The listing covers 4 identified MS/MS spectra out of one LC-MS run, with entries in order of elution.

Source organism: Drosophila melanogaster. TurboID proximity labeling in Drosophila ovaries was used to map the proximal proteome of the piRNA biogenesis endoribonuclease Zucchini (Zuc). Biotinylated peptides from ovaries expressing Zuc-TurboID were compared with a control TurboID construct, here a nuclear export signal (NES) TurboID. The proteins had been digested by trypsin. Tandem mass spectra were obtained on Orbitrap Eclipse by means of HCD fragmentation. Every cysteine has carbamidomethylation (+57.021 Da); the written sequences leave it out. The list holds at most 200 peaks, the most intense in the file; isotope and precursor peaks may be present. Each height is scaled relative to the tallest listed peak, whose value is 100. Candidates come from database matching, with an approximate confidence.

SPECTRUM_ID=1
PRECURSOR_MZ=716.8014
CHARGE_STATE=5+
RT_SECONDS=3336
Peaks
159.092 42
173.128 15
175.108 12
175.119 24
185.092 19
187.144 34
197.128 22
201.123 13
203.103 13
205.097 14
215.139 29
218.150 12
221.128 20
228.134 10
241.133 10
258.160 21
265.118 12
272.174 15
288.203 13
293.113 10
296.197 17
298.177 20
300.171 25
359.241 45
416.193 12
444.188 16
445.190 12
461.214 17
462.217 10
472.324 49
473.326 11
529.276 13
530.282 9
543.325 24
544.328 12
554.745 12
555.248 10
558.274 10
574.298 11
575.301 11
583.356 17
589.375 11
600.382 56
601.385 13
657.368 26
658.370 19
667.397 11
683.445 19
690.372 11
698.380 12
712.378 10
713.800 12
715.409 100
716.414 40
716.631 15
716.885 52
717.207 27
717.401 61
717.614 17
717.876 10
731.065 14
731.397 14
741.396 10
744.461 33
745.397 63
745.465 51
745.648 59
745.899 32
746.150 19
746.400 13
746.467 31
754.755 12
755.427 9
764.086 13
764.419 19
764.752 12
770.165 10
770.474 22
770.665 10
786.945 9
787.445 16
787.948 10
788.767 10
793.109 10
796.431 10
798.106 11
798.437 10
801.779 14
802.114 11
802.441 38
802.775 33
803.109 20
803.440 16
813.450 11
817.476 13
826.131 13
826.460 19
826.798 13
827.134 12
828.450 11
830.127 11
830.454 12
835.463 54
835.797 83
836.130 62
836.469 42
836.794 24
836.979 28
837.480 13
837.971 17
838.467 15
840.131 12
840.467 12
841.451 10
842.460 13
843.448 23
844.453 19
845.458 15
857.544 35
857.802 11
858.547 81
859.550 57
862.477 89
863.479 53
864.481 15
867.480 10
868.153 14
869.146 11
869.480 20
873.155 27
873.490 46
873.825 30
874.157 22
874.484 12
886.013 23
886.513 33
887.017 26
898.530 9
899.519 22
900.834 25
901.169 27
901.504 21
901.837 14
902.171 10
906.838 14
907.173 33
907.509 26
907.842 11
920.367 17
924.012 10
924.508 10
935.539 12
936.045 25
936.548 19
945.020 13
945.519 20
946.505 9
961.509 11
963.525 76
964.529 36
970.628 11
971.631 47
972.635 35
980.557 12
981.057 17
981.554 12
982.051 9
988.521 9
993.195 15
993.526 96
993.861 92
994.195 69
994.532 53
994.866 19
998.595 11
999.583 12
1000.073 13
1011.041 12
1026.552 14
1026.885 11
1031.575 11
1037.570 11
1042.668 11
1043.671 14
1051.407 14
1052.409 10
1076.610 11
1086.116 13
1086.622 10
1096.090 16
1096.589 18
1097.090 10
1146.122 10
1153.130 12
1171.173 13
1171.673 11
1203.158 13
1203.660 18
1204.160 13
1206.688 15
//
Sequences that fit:
#1 LTVCALHVTQTARERILKAGGEVLTFDQLALR, strong
Calculated mass: 3578.9719 Da; Explained intensity: 31%; Bond coverage: 12 of 31; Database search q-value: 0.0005; From protein: Large ribosomal subunit protein eL18 (RpL18, Q9VS34); Location: 98-129; Species: Drosophila melanogaster; Measured neutral mass: 3578.971 Da
Fragment ions:
175.119 → y1
187.144 → a2
197.128 → b2-18
215.139 → b2
288.203 → y2
296.197 → b3-18
359.241 → y3
472.324 → y4
473.326 → y4+i
583.356 → y5-17
600.382 → y5
601.385 → y5+i
667.397 → y18^3
698.380 → y6-17
745.397 → y14^2
745.899 → y14^2+i
746.400 → y14^2+2i
802.441 → b22^3
802.775 → b22^3+i
803.109 → b22^3+2i
803.440 → b22^3+3i
835.463 → b23^3
835.797 → b23^3+i
836.130 → b23^3+2i
836.469 → b23^3+3i
862.477 → y7
863.479 → y7+i
864.481 → y7+2i
873.155 → b24^3
873.490 → b24^3+i
873.825 → b24^3+2i
874.157 → b24^3+3i
906.838 → b25^3
907.173 → b25^3+i
907.509 → b25^3+2i
907.842 → b25^3+3i
945.519 → y8-18
946.505 → y8-17
963.525 → y8
964.529 → y8+i
1076.610 → y9
1203.158 → b22^2
1203.660 → b22^2+i
1204.160 → b22^2+2i
Probably mixed in: FGANAILGVSLAVAK [z=2] - b2 205.097, y2 218.150, b5 461.214, b6 574.298, y8 744.461, y9 857.544, y10 970.628

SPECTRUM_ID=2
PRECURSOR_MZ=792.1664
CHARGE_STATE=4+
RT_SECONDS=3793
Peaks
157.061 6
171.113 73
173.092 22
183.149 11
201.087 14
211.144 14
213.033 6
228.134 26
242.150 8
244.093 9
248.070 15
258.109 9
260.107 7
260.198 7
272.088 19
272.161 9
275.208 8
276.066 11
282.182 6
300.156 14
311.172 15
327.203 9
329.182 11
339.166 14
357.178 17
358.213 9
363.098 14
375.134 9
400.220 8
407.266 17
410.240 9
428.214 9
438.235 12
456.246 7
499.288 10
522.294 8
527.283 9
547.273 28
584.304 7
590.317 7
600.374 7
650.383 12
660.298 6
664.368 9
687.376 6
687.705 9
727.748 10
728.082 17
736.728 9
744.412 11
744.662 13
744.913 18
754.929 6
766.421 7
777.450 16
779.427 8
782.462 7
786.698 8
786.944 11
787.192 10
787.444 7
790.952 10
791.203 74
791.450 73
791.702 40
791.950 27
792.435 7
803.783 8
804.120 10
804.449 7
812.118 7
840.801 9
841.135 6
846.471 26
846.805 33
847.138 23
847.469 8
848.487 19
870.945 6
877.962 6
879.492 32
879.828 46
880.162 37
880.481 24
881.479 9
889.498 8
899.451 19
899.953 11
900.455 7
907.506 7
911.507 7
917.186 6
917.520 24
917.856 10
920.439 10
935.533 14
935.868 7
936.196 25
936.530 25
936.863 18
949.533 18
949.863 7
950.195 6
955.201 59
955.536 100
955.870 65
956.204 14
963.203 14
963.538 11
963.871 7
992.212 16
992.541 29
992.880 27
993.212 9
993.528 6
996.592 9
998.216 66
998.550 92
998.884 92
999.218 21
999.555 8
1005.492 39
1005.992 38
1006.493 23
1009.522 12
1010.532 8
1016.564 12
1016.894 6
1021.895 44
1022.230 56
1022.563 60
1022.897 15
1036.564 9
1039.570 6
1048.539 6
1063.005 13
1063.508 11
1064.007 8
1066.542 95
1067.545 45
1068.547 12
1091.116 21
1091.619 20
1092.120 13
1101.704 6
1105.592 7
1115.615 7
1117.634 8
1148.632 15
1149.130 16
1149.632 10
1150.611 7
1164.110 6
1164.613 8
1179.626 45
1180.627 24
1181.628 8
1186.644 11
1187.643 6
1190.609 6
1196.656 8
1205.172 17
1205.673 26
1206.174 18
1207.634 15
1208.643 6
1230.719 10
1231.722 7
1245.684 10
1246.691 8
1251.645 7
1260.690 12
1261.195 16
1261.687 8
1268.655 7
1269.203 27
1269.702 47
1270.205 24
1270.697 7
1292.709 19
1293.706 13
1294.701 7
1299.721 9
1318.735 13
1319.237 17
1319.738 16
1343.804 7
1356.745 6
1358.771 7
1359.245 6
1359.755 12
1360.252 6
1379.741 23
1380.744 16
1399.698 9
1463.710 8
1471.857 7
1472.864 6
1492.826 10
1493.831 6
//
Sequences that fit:
#1 TAVCDIPPRGLKMSATFIGNSTAIQELFK, strong
Calculated mass: 3164.6362 Da; Explained intensity: 5%; Bond coverage: 12 of 28; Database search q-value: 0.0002; Measured neutral mass: 3164.636 Da
Fragment ions:
173.092 → b2
272.161 → b3
407.266 → y3
660.298 → b6
664.368 → y5
777.450 → y6
848.487 → y7
949.533 → y8
993.528 → y18^2
1036.564 → y9
1150.611 → y10
1190.609 → y11-17
1207.634 → y11
1208.643 → y11+i
1251.645 → b24^2
Probably mixed in: SCDPDGPLMMYISKMVPTSDK [z=3] - b2 248.070, b3 363.098, y5 547.273, y10 1105.592, y11 1268.655, y12 1399.698

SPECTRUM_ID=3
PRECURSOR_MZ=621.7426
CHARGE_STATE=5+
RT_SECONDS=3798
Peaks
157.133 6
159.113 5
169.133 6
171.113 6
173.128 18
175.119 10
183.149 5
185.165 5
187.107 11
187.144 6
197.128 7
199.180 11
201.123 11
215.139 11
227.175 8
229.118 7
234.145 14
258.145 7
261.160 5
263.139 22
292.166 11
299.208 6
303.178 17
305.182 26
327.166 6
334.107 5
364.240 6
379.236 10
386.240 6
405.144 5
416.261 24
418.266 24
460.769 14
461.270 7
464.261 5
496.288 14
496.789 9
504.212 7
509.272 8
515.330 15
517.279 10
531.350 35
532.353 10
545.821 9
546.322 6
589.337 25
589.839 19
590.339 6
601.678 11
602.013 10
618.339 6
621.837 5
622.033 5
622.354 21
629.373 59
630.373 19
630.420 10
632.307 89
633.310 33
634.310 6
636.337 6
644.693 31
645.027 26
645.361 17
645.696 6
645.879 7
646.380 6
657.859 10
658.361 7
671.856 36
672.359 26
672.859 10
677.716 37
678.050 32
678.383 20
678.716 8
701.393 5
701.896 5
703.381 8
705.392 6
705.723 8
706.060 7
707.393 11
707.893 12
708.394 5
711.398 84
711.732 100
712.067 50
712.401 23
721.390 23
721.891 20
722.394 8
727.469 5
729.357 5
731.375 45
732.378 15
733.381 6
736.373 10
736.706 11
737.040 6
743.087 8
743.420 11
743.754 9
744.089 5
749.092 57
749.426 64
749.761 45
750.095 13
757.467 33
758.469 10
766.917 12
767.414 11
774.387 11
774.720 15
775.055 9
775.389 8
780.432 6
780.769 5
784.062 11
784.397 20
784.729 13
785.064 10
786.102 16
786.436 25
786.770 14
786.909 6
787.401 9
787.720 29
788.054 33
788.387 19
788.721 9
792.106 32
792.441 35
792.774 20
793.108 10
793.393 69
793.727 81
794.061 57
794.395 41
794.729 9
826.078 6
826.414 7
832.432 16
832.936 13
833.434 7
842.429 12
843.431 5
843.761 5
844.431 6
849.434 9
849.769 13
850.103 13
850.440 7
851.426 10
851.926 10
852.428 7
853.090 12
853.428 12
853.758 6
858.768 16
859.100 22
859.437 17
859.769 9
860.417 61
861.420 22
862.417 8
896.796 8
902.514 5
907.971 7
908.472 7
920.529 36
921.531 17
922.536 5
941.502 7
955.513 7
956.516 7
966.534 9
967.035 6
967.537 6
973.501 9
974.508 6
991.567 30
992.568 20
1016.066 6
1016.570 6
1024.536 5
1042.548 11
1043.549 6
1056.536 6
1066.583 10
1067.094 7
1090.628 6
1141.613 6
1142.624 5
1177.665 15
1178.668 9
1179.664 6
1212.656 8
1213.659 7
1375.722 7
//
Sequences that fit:
#1 KVASMDVELTVEERNLLSVAYKNVIGAR, very strong
Calculated mass: 3103.6700 Da; Explained intensity: 57%; Bond coverage: 22 of 27; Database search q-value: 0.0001; Measured neutral mass: 3103.677 Da
Fragment ions:
159.113 → int(SV-28)
171.113 → int(VA)
173.128 → int(TV-28)
175.119 → y1
187.107 → int(SV)
187.144 → int(LT-28)
197.128 → int(LT-18)
199.180 → int(LL-28)
201.123 → int(TV)
215.139 → int(LT)
227.175 → int(LL)
229.118 → int(VE)
258.145 → int(VAS)
292.166 → int(YK)
299.208 → b3
303.178 → y3
334.107 → int(SMD)
379.236 → y7^2
386.240 → b4
405.144 → int(ASMD)
416.261 → y4
460.769 → y8^2
461.270 → y8^2+i
496.288 → y9^2
496.789 → y9^2+i
515.330 → y5
517.279 → b5
545.821 → y10^2
546.322 → y10^2+i
589.337 → y11^2
589.839 → y11^2+i
590.339 → y11^2+2i
601.678 → y16^3
602.013 → y16^3+i
618.339 → precursor-17^5
629.373 → y6
630.373 → y6+i
632.307 → b6
633.310 → b6+i
634.310 → b6+2i
644.693 → y17^3
645.027 → y17^3+i
645.361 → y17^3+2i
645.696 → y17^3+3i
645.879 → y12^2
646.380 → y12^2+i
677.716 → y18^3
678.050 → y18^3+i
678.383 → y18^3+2i
678.716 → y18^3+3i
703.381 → a7
711.398 → y19^3
711.732 → y19^3+i
712.067 → y19^3+2i
712.401 → y19^3+3i
731.375 → b7
732.378 → b7+i
733.381 → b7+2i
749.092 → y20^3
749.426 → y20^3+i
749.761 → y20^3+2i
750.095 → y20^3+3i
757.467 → y7
758.469 → y7+i
792.106 → y21^3
792.441 → y21^3+i
792.774 → y21^3+2i
793.108 → y21^3+3i
842.429 → b15-18^2
851.426 → b15^2
851.926 → b15^2+i
852.428 → b15^2+2i
860.417 → b8
861.420 → b8+i
862.417 → b8+2i
907.971 → b16^2
908.472 → b16^2+i
920.529 → y8
921.531 → y8+i
922.536 → y8+2i
955.513 → b17-18^2
966.534 → y17^2
967.035 → y17^2+i
967.537 → y17^2+2i
973.501 → b9
974.508 → b9+i
991.567 → y9
992.568 → y9+i
1016.066 → y18^2
1016.570 → y18^2+i
1056.536 → b10-18
1066.583 → y19^2
1067.094 → y19^2+i
1090.628 → y10
1177.665 → y11
1178.668 → y11+i
1179.664 → y11+2i

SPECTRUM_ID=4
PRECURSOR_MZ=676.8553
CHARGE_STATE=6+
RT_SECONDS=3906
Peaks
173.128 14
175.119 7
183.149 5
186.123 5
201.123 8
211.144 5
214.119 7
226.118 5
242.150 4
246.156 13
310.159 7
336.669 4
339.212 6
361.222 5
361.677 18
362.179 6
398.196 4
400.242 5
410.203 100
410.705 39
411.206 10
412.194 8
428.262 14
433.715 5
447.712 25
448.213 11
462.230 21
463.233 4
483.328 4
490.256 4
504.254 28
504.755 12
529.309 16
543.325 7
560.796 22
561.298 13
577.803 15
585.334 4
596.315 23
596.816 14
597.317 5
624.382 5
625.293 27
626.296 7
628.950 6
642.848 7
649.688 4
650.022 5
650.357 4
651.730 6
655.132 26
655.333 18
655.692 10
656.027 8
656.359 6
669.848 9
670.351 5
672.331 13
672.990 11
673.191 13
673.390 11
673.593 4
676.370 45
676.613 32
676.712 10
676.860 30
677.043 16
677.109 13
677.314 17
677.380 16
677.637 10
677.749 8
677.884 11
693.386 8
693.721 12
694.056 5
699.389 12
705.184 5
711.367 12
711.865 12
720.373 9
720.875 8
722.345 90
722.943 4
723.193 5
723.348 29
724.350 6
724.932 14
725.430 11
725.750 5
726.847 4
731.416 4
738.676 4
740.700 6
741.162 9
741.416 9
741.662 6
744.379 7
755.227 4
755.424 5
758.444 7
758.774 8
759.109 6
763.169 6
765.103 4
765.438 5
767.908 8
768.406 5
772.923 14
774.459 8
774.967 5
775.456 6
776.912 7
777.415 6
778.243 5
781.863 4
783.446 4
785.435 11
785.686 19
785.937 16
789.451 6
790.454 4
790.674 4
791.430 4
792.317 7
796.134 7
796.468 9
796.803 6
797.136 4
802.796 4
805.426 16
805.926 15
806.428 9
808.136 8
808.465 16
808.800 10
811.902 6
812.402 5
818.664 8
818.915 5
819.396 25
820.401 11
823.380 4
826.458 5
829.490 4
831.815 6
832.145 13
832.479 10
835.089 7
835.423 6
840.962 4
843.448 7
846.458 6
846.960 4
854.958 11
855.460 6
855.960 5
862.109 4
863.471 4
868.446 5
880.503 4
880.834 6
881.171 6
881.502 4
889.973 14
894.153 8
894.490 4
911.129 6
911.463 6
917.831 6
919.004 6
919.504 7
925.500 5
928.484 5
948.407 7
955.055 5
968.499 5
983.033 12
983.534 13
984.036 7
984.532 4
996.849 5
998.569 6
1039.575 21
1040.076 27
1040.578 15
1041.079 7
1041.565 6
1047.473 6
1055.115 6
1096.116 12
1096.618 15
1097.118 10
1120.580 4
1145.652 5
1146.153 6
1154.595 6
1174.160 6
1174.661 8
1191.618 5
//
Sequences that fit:
#1 NGQTREHALLAFTLGVKQLIVGVNKMDSSEPPYSEAR, very strong
Calculated mass: 4055.0898 Da; Explained intensity: 49%; Bond coverage: 22 of 36; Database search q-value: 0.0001; From protein: Elongation factor 1-alpha 1 (eEF1alpha1, P08736); Location: 130-166; Species: Drosophila melanogaster; Measured neutral mass: 4055.088 Da
Fragment ions:
175.119 → y1
186.123 → int(VN-28)
214.119 → int(VN)
242.150 → int(QL)
246.156 → y2
361.677 → y6^2
362.179 → y6^2+i
410.203 → y7^2
410.705 → y7^2+i
411.206 → y7^2+2i
412.194 → b7^2
447.712 → b8^2
448.213 → b8^2+i
462.230 → y4
463.233 → y4+i
483.328 → int(KQLI)
504.254 → b9^2
504.755 → b9^2+i
560.796 → b10^2
561.298 → b10^2+i
596.315 → b11^2
596.816 → b11^2+i
597.317 → b11^2+2i
625.293 → y5
626.296 → y5+i
655.692 → b18^3
656.027 → b18^3+i
656.359 → b18^3+2i
669.848 → b12^2
670.351 → b12^2+i
693.386 → b19^3
693.721 → b19^3+i
694.056 → b19^3+2i
711.367 → b13-18^2
711.865 → b13-18^2+i
720.373 → b13^2
720.875 → b13^2+i
722.345 → y6
723.348 → y6+i
724.350 → y6+2i
740.700 → y20^3
767.908 → b14-18^2
768.406 → b14-18^2+i
776.912 → b14^2
777.415 → b14^2+i
805.426 → b15^2
805.926 → b15^2+i
806.428 → b15^2+2i
819.396 → y7
820.401 → y7+i
823.380 → b7
854.958 → b16^2
855.460 → b16^2+i
855.960 → b16^2+2i
919.004 → b17^2
919.504 → b17^2+i
983.033 → b18^2
983.534 → b18^2+i
984.036 → b18^2+2i
984.532 → b18^2+3i
1039.575 → b19^2
1040.076 → b19^2+i
1040.578 → b19^2+2i
1041.079 → b19^2+3i
1096.116 → b20^2
1096.618 → b20^2+i
1097.118 → b20^2+2i
1120.580 → b10
1145.652 → b21^2
1146.153 → b21^2+i
1174.160 → b22^2
1174.661 → b22^2+i
1191.618 → b11